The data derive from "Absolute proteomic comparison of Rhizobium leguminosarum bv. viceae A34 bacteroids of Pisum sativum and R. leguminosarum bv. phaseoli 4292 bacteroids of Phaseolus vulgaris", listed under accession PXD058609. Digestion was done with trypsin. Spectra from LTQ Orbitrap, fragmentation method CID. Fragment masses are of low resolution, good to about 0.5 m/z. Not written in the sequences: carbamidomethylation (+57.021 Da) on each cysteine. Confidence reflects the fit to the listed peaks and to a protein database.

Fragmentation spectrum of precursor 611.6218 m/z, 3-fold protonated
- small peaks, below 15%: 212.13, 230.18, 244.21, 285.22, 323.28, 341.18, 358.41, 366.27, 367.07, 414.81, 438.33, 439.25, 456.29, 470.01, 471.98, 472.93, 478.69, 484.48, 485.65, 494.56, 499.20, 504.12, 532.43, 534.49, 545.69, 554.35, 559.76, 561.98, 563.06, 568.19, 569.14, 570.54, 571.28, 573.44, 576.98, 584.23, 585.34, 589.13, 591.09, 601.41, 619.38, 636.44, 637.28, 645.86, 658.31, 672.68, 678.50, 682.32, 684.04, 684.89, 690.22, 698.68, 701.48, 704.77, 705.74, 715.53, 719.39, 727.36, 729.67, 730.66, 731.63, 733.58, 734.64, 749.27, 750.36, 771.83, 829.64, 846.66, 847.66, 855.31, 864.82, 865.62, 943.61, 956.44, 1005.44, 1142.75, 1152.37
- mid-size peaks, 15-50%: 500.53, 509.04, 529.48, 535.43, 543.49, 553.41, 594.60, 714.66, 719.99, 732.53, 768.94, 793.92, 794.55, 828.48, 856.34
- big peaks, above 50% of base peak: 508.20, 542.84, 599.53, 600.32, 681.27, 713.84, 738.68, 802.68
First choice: DNQDYIKQFQDAGYK (firm, 99%)
Modifications: none | Elemental formula: C81H117N21O28 | Protein match: Alkaline phosphatase (E0H31_11360, A0A8G2J233) | Residues: 294-308 | Residues whose order the peaks leave open: D4-Y5, G13-K15
Explained peaks:
- b2-H2O, 212.13
- b2, 230.18
- y3, 367.07
- y7++, 414.81
- y4, 438.33
- y13+++ or y5-H2O, 535.43
- y9++, 542.84
- y5, 553.41
- y5 M+1, 554.35
- y14+++, 573.44
- b9++, 576.98
- y10++, 599.53
- b5, 636.44
- y6 or y11++, 681.27
- y12++, 738.68
- b6, 749.27
- y13++, 802.68
- y7, 828.48
- y7 M+1, 829.64
- y8, 956.44
- b8, 1005.44